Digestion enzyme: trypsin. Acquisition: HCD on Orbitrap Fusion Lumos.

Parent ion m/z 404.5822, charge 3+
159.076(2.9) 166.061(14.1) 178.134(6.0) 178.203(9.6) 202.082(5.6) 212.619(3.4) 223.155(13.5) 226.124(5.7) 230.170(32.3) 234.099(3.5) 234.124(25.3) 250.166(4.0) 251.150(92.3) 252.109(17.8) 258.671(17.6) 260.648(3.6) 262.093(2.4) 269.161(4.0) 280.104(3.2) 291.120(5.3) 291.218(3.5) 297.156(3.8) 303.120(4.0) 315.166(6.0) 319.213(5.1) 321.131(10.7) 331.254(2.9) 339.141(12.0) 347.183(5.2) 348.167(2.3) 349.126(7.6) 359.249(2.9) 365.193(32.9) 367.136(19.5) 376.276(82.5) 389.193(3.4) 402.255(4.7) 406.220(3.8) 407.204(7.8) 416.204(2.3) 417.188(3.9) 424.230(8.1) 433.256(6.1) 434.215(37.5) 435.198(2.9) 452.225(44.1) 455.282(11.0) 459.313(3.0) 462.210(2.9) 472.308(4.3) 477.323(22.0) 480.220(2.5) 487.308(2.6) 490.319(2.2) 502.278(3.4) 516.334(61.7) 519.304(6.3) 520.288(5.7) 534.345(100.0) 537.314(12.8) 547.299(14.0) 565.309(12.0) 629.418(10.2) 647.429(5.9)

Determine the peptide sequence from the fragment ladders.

The precursor ion (m/z 404.5822, charge 3+) has a neutral mass of 1210.725 Da.

y ladder from the C-terminus, baseline water + proton = 19.018:
y1 376.276: +357.258 = K(+229.16)
y2 477.323: +101.047 = T
y3 534.345: +57.022 = G
y4 647.429: +113.084 = L/I
From the last y ion up to MH+: 564.30 = residues not identified by this step

The b series is read from the N-terminus and starts from a proton (1.007):
b2 251.150: +250.143 = a gap consistent with H + L/I
b3 365.193: +114.043 = N
b4 452.225: +87.032 = S
b5 565.309: +113.084 = L/I

Together the steps give <gap 250.143>NSLLGTK[+229.1629], with each open stretch written as its mass. L is written for L/I.

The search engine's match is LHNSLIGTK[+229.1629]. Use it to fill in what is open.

250.143 Da is LH, whose residues add up to 250.143.
The whole peptide comes to 1210.724 Da, against 1210.725 measured.

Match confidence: very high, 99%
Peaks accounted for:
159.076 → int. GT
202.082 → int. NS
223.155 → a2
230.170 → tag ion
251.150 → b2
252.109 → int. HN
258.671 → y3-H2O(2+)
297.156 → int. NSL-H2O
315.166 → int. NSL
321.131 → int. HNS-H2O
339.141 → int. HNS
347.183 → b3-H2O
348.167 → b3-NH3
359.249 → y1-NH3
365.193 → b3
376.276 → y1
424.230 → a4
434.215 → b4-H2O
435.198 → b4-NH3
452.225 → b4
459.313 → y2-H2O
477.323 → y2
516.334 → y3-H2O
534.345 → y3
537.314 → a5
547.299 → b5-H2O
565.309 → b5
629.418 → y4-H2O
647.429 → y4